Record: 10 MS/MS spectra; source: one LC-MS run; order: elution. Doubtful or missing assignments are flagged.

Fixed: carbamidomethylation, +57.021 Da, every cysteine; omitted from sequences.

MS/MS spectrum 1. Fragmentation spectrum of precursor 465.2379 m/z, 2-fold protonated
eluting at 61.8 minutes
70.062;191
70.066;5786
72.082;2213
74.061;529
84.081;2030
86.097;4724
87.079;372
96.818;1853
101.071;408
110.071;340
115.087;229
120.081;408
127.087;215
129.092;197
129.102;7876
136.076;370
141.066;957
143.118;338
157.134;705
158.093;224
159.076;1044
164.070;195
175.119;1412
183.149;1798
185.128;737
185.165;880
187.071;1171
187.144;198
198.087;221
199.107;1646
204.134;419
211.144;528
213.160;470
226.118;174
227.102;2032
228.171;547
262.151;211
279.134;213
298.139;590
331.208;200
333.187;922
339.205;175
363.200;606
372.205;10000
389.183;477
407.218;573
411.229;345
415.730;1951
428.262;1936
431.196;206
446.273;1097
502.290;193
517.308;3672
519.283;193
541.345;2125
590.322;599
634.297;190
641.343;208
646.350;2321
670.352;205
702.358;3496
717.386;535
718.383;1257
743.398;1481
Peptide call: ADPEALASR [99%]
Identified fragments:
| m/z | ion |
|---|---|
| 70.066 | imm P |
| 86.097 | imm L/I |
| 157.134 | int(AL-CO) |
| 158.093 | y1-NH3 |
| 159.076 | a2 |
| 175.119 | y1 |
| 185.128 | int(AL) |
| 187.071 | b2 |
| 199.107 | int(PE-CO) |
| 227.102 | int(PE) |
| 262.151 | y2 |
| 298.139 | int(PEA) |
| 333.187 | y3 |
| 363.200 | y7-H2O++ |
| 372.205 | y7++ |
| 428.262 | y4-H2O |
| 446.273 | y4 |
| 517.308 | y5 |
| 646.350 | y6 |
| 743.398 | y7 |

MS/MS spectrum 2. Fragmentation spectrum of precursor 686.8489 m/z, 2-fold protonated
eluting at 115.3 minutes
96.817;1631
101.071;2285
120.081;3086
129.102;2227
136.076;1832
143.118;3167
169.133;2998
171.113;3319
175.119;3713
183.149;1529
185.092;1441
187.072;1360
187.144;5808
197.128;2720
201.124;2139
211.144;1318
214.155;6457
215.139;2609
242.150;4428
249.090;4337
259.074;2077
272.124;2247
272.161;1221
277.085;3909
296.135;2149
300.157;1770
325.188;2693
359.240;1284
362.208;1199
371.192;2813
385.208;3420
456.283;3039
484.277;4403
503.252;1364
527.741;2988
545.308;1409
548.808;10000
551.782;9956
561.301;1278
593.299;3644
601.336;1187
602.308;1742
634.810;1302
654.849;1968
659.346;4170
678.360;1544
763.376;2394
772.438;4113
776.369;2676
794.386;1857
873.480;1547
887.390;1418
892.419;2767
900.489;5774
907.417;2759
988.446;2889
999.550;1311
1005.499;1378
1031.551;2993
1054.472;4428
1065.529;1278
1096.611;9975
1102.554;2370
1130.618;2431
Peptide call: M(ox)EPVQINADAIR [99%]
Identified fragments:
| m/z | ion |
|---|---|
| 101.071 | imm Q |
| 175.119 | y1 |
| 249.090 | a2 |
| 259.074 | b2-H2O |
| 277.085 | b2 |
| 300.157 | int(DAI) |
| 325.188 | int(PVQ) |
| 359.240 | y3 |
| 371.192 | int(ADAI) |
| 545.308 | y5 |
| 548.808 | y10++ |
| 654.849 | p-CH4SO++ |
| 659.346 | y6 |
| 772.438 | y7 |
| 900.489 | y8 |
| 999.550 | y9 |
| 1096.611 | y10 |

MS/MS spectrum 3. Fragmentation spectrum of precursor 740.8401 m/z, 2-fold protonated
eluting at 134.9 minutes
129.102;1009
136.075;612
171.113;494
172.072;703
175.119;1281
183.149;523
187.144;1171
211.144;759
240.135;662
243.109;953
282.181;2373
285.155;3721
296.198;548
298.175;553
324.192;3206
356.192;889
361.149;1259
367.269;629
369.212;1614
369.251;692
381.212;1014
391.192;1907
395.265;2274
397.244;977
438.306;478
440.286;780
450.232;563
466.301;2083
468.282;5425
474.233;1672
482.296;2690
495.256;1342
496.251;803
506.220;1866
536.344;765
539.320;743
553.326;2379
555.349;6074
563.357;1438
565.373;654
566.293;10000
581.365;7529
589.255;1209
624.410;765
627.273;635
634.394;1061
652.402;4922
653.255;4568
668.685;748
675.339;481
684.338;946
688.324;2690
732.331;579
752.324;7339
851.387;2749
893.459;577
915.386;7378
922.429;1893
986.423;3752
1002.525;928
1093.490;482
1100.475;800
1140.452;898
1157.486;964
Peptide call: (pyro)-QVLGNAYVM(ox)DSER [99%]
Identified fragments:
| m/z | ion |
|---|---|
| 136.075 | imm Y |
| 175.119 | y1 |
| 243.109 | int(GNA) |
| 285.155 | int(LGN) |
| 296.198 | a3 |
| 324.192 | b3 |
| 356.192 | int(LGNA) |
| 381.212 | b4 |
| 391.192 | y3 |
| 495.256 | b5 |
| 506.220 | y4 |
| 566.293 | b6 |
| 589.255 | y5-CH4SO |
| 627.273 | y11-NH3++ |
| 653.255 | y5 |
| 688.324 | y6-CH4SO |
| 732.331 | p-NH3++ |
| 752.324 | y6 |
| 851.387 | y7-CH4SO |
| 915.386 | y7 |
| 922.429 | y8-CH4SO |
| 986.423 | y8 |
| 1093.490 | y10-CH4SO |
| 1100.475 | y9 |
| 1140.452 | y10-NH3 |
| 1157.486 | y10 |

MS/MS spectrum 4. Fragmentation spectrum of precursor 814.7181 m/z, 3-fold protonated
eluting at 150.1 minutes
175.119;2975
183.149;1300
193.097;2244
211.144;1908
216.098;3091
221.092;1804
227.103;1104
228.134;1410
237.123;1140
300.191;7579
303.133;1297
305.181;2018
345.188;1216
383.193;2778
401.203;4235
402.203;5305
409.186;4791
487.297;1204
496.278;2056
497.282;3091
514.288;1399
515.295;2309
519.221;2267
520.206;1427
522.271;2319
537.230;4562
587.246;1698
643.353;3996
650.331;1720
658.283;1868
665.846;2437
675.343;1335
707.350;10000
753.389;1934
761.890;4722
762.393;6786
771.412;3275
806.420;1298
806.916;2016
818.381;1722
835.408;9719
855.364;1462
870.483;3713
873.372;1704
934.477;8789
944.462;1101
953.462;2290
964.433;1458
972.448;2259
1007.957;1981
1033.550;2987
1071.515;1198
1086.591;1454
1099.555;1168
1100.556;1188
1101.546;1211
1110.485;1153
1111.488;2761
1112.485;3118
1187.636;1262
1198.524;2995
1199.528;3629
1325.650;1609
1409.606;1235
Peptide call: GYSQTPCSLEASQVVQGQISM(ox)R [90%]
Identified fragments:
| m/z | ion |
|---|---|
| 175.119 | y1 |
| 193.097 | a2 |
| 221.092 | b2 |
| 345.188 | y3-CH4SO |
| 401.203 | int(SLEA) |
| 409.186 | y3 |
| 519.221 | b5-H2O |
| 520.206 | b5-NH3 |
| 522.271 | y4 |
| 537.230 | b5 |
| 587.246 | int(PCSLE) |
| 643.353 | y6-CH4SO |
| 650.331 | y5 |
| 658.283 | int(PCSLEA) |
| 707.350 | y6 |
| 771.412 | y7-CH4SO |
| 818.381 | y7-NH3 |
| 835.408 | y7 |
| 870.483 | y8-CH4SO |
| 934.477 | y8 |
| 944.462 | y17-H2O++ |
| 953.462 | y17++ |
| 1033.550 | y9 |
| 1409.606 | b13 |

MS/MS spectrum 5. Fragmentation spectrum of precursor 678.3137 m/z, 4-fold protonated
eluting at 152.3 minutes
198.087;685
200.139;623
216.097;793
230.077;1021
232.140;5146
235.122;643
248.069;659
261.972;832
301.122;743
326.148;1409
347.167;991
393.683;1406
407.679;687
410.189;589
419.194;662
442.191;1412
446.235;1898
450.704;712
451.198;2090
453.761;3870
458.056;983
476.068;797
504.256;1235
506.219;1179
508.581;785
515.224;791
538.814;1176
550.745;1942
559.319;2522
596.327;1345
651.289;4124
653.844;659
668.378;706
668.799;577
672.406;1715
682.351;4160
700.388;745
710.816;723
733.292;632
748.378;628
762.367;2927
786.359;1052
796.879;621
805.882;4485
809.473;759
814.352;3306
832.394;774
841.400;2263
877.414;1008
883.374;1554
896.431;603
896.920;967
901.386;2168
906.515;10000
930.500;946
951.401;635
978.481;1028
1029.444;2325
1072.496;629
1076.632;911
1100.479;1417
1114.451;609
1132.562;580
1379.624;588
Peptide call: ARFEM(ox)YSQASCGDDGLPHLIVDGR [99%]
Identified fragments:
| m/z | ion |
|---|---|
| 198.087 | int(SQ-H2O) |
| 216.097 | int(SQ) |
| 232.140 | y2 |
| 248.069 | int(SC) |
| 326.148 | b5++ |
| 347.167 | y3 |
| 407.679 | b6++ |
| 442.191 | b7-H2O++ |
| 446.235 | y4 |
| 451.198 | b7++ |
| 453.761 | y8++ |
| 504.256 | b4 |
| 506.219 | b8-H2O++ |
| 508.581 | y14+++ |
| 515.224 | b8++ |
| 538.814 | y10++ |
| 550.745 | b9++ |
| 559.319 | y5 |
| 596.327 | y11++ |
| 651.289 | b5 |
| 653.844 | y12++ |
| 672.406 | y6 |
| 682.351 | y13++ |
| 762.367 | y14++ |
| 786.359 | a6 |
| 796.879 | y15-H2O++ |
| 805.882 | y15++ |
| 814.352 | b6 |
| 832.394 | y16-H2O++ |
| 841.400 | y16++ |
| 883.374 | b7-H2O |
| 896.431 | y17-H2O++ |
| 896.920 | y17-NH3++ |
| 901.386 | b7 |
| 906.515 | y8 |
| 951.401 | b17++ |
| 1029.444 | b8 |
| 1100.479 | b9 |

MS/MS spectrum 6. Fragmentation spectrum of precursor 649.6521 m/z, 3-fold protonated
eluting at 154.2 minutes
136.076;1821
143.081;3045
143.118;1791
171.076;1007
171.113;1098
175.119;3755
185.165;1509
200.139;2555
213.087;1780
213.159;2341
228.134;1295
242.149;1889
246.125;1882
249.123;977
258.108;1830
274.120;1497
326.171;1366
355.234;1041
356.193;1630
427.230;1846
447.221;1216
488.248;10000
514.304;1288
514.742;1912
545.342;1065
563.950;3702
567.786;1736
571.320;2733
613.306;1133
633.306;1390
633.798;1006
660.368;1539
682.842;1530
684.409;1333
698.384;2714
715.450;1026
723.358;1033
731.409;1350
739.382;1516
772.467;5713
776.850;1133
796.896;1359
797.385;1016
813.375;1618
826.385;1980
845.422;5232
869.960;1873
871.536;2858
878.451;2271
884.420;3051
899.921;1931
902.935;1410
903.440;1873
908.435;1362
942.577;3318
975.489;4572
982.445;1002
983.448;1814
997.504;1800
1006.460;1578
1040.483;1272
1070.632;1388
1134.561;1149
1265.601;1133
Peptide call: AADPDLVMHLAAESHVDR [99%]
Identified fragments:
| m/z | ion |
|---|---|
| 143.081 | b2 |
| 175.119 | y1 |
| 258.108 | b3 |
| 326.171 | int(PDL) |
| 563.950 | y15+++ |
| 567.786 | b11++ |
| 613.306 | y5 |
| 633.306 | y11++ |
| 682.842 | y12++ |
| 739.382 | y13++ |
| 796.896 | y14++ |
| 813.375 | b8 |
| 845.422 | y15++ |
| 884.420 | y8 |
| 902.935 | y16++ |
| 903.440 | y16++ M+1 |
| 997.504 | y9 |
| 1134.561 | b11 |
| 1265.601 | y11 |

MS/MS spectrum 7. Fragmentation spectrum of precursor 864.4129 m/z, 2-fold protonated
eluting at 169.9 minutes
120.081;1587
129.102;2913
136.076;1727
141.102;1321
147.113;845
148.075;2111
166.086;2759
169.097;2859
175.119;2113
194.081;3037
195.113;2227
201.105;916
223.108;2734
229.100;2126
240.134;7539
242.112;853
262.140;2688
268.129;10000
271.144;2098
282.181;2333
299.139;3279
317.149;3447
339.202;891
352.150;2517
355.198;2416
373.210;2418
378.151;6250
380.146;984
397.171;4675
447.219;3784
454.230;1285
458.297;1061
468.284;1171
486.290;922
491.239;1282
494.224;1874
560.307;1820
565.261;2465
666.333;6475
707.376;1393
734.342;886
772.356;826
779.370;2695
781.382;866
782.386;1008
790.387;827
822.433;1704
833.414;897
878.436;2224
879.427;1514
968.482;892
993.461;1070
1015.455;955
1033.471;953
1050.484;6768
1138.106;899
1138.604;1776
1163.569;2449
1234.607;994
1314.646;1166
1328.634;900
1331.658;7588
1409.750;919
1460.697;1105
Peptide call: GWGVVDVNYGGSTGFGR [60%]; else other [40%]
Identified fragments:
| m/z | ion |
|---|---|
| 120.081 | imm F |
| 136.076 | imm Y |
| 175.119 | y1 |
| 734.342 | y15-NH3++ |
| 1015.455 | y10 |
| 1328.634 | y13 |

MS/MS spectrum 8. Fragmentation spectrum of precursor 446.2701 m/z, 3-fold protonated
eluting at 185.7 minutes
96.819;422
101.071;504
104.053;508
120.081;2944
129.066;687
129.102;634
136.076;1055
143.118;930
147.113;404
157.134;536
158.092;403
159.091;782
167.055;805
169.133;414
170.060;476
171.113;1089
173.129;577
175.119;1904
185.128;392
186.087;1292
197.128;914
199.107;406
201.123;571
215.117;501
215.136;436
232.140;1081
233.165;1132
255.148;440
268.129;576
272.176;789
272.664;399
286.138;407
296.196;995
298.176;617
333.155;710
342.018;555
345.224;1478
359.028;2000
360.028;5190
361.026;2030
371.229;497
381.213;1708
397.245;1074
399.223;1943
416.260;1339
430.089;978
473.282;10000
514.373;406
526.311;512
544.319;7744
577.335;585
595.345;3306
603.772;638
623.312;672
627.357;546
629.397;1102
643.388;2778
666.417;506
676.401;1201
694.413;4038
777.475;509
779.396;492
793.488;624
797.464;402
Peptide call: TPSIPVVVAGALGR [99%]
Identified fragments:
| m/z | ion |
|---|---|
| 101.071 | int(AG-CO) |
| 129.066 | int(AG) |
| 157.134 | int(AL-CO) |
| 158.092 | y1-NH3 |
| 169.133 | int(PV-CO) |
| 171.113 | a2 |
| 173.129 | int(SI-CO) |
| 175.119 | y1 |
| 185.128 | int(AL) |
| 197.128 | int(PV) |
| 199.107 | b2 |
| 201.123 | int(SI) |
| 232.140 | y2 |
| 268.129 | b3-H2O |
| 272.664 | y6++ |
| 286.138 | b3 |
| 296.196 | int(PVV) |
| 298.176 | int(PSI) |
| 345.224 | y3 |
| 371.229 | a4 |
| 381.213 | b4-H2O |
| 397.245 | int(SIPV) |
| 399.223 | b4 |
| 416.260 | y4 |
| 473.282 | y5 |
| 544.319 | y6 |
| 577.335 | b6-H2O |
| 595.345 | b6 |
| 643.388 | y7 |
| 666.417 | a7 |
| 676.401 | b7-H2O |
| 694.413 | b7 |
| 793.488 | b8 |

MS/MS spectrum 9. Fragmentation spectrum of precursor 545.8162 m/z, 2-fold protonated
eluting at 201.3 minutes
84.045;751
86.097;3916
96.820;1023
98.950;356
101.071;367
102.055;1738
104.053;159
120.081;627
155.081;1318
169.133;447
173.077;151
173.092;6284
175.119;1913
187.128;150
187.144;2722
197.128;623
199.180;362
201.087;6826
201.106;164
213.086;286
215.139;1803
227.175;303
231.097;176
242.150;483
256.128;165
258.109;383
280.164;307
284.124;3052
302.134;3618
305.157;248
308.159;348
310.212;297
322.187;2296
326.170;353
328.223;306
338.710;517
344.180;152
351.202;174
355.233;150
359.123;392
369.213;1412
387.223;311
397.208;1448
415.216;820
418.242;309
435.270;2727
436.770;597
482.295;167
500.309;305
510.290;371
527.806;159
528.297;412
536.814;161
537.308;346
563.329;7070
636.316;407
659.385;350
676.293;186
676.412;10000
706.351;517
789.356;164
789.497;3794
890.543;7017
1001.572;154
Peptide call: AETLLQLFR [99%]
Identified fragments:
| m/z | ion |
|---|---|
| 84.045 | imm E-H2O |
| 86.097 | imm L/I |
| 101.071 | imm Q |
| 102.055 | imm E |
| 120.081 | imm F |
| 173.092 | a2 |
| 175.119 | y1 |
| 187.144 | int(TL-CO) |
| 197.128 | int(TL-H2O) |
| 199.180 | int(LL-CO) |
| 201.087 | b2 |
| 213.086 | int(ET-H2O) |
| 215.139 | int(TL) |
| 227.175 | int(LL) |
| 231.097 | int(ET) |
| 242.150 | int(LQ) |
| 284.124 | b3-H2O |
| 302.134 | b3 |
| 305.157 | y2-NH3 |
| 310.212 | int(TLL-H2O) |
| 322.187 | y2 |
| 326.170 | int(ETL-H2O) |
| 328.223 | int(TLL) |
| 338.710 | y5++ |
| 344.180 | int(ETL) |
| 355.233 | int(LLQ) |
| 387.223 | a4 |
| 397.208 | b4-H2O |
| 415.216 | b4 |
| 418.242 | y3-NH3 |
| 435.270 | y3 |
| 436.770 | y7-H2O++ |
| 500.309 | a5 |
| 528.297 | b5 |
| 536.814 | p-H2O++ |
| 563.329 | y4 |
| 659.385 | y5-NH3 |
| 676.412 | y5 |
| 789.497 | y6 |
| 890.543 | y7 |
| 1001.572 | y8-H2O |

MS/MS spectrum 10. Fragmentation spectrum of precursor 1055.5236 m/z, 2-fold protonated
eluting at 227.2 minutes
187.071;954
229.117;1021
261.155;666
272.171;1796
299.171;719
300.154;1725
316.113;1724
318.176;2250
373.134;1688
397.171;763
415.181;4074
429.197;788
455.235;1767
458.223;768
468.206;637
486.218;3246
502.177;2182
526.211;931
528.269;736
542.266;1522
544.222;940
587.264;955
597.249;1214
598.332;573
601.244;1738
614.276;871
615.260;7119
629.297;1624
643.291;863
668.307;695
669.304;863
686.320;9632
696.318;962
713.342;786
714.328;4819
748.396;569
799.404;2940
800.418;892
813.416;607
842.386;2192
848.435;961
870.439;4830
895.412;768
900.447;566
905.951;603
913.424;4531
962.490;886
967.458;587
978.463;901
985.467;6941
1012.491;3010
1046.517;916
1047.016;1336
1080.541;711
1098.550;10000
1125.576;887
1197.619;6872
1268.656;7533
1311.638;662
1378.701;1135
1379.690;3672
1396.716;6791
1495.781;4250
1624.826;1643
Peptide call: ADIDAEVQAVIDAIGSSHGGGK [99%]
Identified fragments:
| m/z | ion |
|---|---|
| 187.071 | b2 |
| 229.117 | int(DI) |
| 261.155 | y3 |
| 299.171 | int(VQA) |
| 300.154 | b3 |
| 316.113 | int(DAE) |
| 318.176 | y4 |
| 397.171 | b4-H2O |
| 415.181 | b4 |
| 429.197 | int(IDAE) |
| 455.235 | y5 |
| 458.223 | a5 |
| 468.206 | b5-H2O |
| 486.218 | b5 |
| 542.266 | y6 |
| 587.264 | a6 |
| 597.249 | b6-H2O |
| 615.260 | b6 |
| 629.297 | y7 |
| 668.307 | y8-H2O |
| 686.320 | y8 |
| 696.318 | b7-H2O |
| 714.328 | b7 |
| 748.396 | y16++ |
| 799.404 | y9 |
| 842.386 | b8 |
| 848.435 | y18++ |
| 870.439 | y10 |
| 895.412 | b9-H2O |
| 905.951 | y19++ |
| 913.424 | b9 |
| 962.490 | y20++ |
| 967.458 | y11-H2O |
| 985.467 | y11 |
| 1012.491 | b10 |
| 1046.517 | p-H2O++ |
| 1047.016 | p-NH3++ |
| 1080.541 | y12-H2O |
| 1098.550 | y12 |
| 1125.576 | b11 |
| 1197.619 | y13 |
| 1268.656 | y14 |
| 1311.638 | b13 |
| 1378.701 | y15-H2O |
| 1379.690 | y15-NH3 |
| 1396.716 | y15 |
| 1495.781 | y16 |
| 1624.826 | y17 |

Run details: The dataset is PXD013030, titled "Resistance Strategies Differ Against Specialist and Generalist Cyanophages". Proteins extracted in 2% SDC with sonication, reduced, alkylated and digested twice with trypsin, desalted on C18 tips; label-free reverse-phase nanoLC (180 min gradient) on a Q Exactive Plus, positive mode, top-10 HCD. Recorded for this sample: organism: Synechococcus; treatment: uninfected. Proteolytic enzyme: trypsin. Fragmentation = HCD.